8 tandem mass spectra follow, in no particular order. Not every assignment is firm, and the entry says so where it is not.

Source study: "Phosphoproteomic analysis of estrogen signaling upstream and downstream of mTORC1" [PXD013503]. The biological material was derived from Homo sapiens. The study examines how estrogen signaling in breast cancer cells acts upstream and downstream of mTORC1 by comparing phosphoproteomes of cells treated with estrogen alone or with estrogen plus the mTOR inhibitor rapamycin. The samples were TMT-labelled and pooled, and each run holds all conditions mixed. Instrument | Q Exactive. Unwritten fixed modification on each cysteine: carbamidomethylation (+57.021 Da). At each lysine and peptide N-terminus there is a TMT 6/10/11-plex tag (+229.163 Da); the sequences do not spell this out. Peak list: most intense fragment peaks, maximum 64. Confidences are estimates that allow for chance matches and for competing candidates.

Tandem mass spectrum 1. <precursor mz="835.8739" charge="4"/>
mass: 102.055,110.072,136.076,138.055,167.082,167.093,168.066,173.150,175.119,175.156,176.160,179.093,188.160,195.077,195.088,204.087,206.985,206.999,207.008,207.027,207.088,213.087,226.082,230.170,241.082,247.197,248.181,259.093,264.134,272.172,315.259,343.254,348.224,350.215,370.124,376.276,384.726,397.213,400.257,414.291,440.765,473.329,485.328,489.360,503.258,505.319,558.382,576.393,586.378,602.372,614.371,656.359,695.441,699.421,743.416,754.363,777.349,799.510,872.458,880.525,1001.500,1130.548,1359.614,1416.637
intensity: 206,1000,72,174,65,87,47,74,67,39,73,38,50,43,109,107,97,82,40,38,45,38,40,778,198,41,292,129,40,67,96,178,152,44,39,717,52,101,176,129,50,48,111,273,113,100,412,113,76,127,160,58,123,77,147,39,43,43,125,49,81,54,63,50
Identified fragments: y1 (376.276) | y2 (489.360) | y3 (656.359) | y4^2 (397.213) | b1 (343.254) | b2 (414.291) | b3 (485.328) | b4 (614.371) | b5 (743.416) | b6 (872.458) | b7 (1001.500) | b8 (1130.548) | b10 (1359.614) | b11 (1416.637) | b12^2 (777.349) | y3-H3PO4 (558.382) | y4-H3PO4 (695.441) | y4-H3PO4^2 (348.224) | y7-H3PO4 (880.525) | y7-H3PO4^2 (440.765) | a1 (315.259) | a4 (586.378) | GH-CO internal (167.093) | GH internal (195.088) | EE-H2O internal (241.082) | EE internal (259.093) | imm. E (102.055) | imm. H (110.072) | imm. Y (136.076) | whole tag (230.170)
Top candidate: IAAEEEEENDGHYQEEEEGGAHS[+79.9663]LK as its M+2 isotope 0.98

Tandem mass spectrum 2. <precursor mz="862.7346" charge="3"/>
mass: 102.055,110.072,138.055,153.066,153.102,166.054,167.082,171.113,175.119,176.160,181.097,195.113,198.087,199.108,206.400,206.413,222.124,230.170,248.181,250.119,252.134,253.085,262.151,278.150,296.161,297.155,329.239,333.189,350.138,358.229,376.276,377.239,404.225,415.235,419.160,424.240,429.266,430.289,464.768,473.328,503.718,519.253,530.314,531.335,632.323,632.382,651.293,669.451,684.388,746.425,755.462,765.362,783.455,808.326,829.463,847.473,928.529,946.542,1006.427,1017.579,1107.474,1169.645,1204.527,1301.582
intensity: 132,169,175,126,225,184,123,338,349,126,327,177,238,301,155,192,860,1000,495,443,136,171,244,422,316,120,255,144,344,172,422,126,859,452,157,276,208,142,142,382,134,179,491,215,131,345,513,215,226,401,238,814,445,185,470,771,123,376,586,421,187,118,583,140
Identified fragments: y1 (175.119) | y2 (262.151) | y3 (333.189) | y4 (404.225) | y5 (519.253) | y7 (808.326) | y9 (1006.427) | y9^2 (503.718) | y10 (1107.474) | y11 (1204.527) | y12 (1301.582) | y12^2 (651.293) | b1 (329.239) | b2 (430.289) | b3 (531.335) | b4 (632.382) | b5 (746.425) | b6 (847.473) | b7 (946.542) | b8 (1017.579) | b6-H2O (829.463) | b7-H2O (928.529) | PPT-H2O internal (278.150) | PPT internal (296.161) | imm. E (102.055) | whole tag (230.170)
Top candidate: VTTTNTVAST[+79.9663]PPTPTCEDAASR 0.80; alternatively VTTTNTVAS[+79.9663]TPPTPTCEDAASR 0.15
Localization is not certain.

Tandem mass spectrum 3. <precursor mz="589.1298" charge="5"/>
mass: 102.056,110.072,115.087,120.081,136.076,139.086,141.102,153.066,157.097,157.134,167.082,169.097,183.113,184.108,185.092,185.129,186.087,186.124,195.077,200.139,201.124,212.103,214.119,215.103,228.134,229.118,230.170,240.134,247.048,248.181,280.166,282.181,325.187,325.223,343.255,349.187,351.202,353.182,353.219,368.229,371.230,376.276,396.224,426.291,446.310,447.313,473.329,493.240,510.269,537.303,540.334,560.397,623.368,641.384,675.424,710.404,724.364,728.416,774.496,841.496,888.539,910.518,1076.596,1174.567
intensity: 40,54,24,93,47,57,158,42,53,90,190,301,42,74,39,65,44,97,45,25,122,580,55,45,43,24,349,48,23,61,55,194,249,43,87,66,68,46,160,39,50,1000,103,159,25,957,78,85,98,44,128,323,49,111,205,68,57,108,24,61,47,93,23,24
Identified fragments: nothing assigned
Top candidate: unassigned

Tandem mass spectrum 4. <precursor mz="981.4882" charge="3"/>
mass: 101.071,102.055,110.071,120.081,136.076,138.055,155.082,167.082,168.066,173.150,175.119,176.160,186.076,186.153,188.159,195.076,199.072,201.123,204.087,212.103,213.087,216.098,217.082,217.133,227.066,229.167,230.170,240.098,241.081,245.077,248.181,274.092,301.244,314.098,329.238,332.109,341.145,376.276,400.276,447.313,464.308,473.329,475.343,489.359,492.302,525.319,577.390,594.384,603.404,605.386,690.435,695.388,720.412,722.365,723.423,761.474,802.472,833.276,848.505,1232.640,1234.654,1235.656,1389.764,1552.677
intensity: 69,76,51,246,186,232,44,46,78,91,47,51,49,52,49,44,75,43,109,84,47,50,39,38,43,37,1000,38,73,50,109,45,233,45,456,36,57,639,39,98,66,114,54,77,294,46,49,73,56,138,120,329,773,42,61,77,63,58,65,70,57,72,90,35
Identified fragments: nothing assigned
Top candidate: unassigned

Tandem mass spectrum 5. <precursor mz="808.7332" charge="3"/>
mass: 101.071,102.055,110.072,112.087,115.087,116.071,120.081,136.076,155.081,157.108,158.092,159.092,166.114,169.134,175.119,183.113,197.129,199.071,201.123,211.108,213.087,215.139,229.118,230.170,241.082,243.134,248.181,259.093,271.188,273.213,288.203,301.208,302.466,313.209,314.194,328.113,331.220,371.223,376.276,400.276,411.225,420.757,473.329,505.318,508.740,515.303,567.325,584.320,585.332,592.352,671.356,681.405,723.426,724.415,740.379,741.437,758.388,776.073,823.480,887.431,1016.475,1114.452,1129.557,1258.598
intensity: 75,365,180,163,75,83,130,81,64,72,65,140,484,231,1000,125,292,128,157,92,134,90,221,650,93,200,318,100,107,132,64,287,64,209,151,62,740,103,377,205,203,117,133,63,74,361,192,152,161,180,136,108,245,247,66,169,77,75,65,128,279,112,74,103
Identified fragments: y1 (175.119) | y2 (331.220) | y2^2 (166.114) | y6 (741.437) | y6^2 (371.223) | y7^2 (420.757) | b1 (301.208) | b2 (400.276) | b3 (515.303) | b8 (1114.452) | y1-H2O (157.108) | y1-NH3 (158.092) | y2-H2O (313.209) | y2-NH3 (314.194) | y6-H2O (723.426) | y6-NH3 (724.415) | y7-NH3 (823.480) | b4-H3PO4 (584.320) | b5-H3PO4 (671.356) | b6-H3PO4 (758.388) | b7-H3PO4 (887.431) | b8-H3PO4 (1016.475) | b9-H3PO4 (1129.557) | b10-H3PO4 (1258.598) | a1 (273.213) | precursor-H3PO4^3 (776.073) | VP-CO internal (169.134) | VP internal (197.129) | EV-CO internal (201.123) | EV-H2O internal (211.108) | EI-CO internal (215.139) | EV internal (229.118) | EE-H2O internal (241.082) | EI internal (243.134) | EE internal (259.093) | PVVD internal (411.225) | PVVDR internal (567.325) | imm. E (102.055) | imm. R-NH3 (112.087) | whole tag (230.170)
Top candidate: AVDS[+79.9663]SSEEIEVEVPVVDRR 0.35; alternatively AVDSSS[+79.9663]EEIEVEVPVVDRR 0.35; alternatively AVDSS[+79.9663]SEEIEVEVPVVDRR 0.25
Localization is not certain.

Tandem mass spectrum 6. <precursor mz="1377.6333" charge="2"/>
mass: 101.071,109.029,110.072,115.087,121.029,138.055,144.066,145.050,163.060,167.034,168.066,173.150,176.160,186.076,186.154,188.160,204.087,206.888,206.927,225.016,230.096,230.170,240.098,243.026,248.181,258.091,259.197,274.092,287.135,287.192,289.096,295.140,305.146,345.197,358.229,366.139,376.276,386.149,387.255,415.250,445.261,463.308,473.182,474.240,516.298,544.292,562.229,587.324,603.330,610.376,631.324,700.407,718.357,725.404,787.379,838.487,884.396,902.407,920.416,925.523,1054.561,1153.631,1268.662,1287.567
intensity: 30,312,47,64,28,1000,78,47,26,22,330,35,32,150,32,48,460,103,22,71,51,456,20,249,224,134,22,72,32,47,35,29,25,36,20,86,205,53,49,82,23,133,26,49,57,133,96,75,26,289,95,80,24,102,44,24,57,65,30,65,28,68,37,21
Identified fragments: nothing assigned
Top candidate: unassigned

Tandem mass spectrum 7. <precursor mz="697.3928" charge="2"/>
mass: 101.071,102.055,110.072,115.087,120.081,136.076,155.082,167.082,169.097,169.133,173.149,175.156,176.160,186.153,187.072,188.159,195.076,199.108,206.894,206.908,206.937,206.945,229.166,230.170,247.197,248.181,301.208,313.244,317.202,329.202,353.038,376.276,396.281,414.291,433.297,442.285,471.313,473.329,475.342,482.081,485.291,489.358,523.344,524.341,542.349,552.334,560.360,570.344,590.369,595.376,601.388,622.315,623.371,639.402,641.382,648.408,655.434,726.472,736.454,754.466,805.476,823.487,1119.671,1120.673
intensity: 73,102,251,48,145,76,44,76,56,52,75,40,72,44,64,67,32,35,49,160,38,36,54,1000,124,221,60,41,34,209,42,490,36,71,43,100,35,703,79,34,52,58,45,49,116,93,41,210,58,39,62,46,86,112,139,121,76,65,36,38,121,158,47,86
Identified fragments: nothing assigned
Top candidate: unidentified

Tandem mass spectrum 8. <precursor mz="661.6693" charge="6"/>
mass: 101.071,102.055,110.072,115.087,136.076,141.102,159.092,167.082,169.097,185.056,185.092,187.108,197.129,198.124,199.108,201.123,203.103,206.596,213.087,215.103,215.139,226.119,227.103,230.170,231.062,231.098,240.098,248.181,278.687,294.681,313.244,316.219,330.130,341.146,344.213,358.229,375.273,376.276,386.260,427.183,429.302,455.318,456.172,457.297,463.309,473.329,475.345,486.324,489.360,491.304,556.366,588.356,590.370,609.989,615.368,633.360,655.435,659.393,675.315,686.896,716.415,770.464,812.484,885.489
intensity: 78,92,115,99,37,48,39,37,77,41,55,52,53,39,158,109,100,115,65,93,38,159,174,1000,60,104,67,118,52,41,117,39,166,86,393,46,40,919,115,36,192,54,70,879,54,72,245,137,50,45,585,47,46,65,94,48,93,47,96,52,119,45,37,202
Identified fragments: nothing assigned
Top candidate: unassigned